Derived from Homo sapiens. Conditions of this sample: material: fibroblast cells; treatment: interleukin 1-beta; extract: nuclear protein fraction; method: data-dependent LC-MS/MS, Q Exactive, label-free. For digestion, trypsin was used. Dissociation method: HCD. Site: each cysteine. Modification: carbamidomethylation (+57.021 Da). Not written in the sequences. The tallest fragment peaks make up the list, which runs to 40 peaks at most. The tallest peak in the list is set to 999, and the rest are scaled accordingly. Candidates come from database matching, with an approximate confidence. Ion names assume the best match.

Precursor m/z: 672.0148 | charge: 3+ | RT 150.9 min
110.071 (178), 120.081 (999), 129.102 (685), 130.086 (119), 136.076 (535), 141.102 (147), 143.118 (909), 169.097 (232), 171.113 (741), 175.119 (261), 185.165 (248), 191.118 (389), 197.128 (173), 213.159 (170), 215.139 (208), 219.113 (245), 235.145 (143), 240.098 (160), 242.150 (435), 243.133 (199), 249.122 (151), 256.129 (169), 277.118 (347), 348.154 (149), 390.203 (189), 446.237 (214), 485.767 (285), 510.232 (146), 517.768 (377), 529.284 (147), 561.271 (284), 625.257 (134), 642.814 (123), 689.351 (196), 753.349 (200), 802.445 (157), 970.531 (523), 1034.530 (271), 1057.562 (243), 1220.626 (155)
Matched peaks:
- 175.119: y1
- 510.232: y4
- 625.257: y5
- 753.349: y6
- 1034.530: y9
- 517.768: y9 2+
- 642.814: y11 2+
- 171.113: b2
- 242.150: b3
- 446.237: y4-CH4SO
- 802.445: y7-CH4SO
- 970.531: y9-CH4SO
- 485.767: y9-CH4SO 2+
- 1057.562: y10-CH4SO
- 1220.626: y11-CH4SO
- 143.118: a2
- 141.102: internal-PA-CO
- 169.097: internal-PA
- 185.165: internal-LV-CO
- 191.118: internal-AF-CO
- 213.159: internal-LV
- 215.139: internal-EL-CO
- 219.113: internal-AF
- 243.133: internal-EL
- 249.122: internal-FE-CO
- 256.129: internal-SPA
- 277.118: internal-FE
- 348.154: internal-AFE
- 390.203: internal-FEL
- 120.081: imm(F)
- 136.076: imm(Y)
Candidate sequences:
#1 GLAFELVYSPAIKDSTM[Oxidation]R, probability 90%
PTMs: oxidation on M17; Theoretical neutral mass: 2013.0241 Da; Bond coverage: 8 of 17; Protein's organism: Homo sapiens; Stretches of unproven order: G1-L2, F4-V7, Y8-S9, P10-I12, S15-M17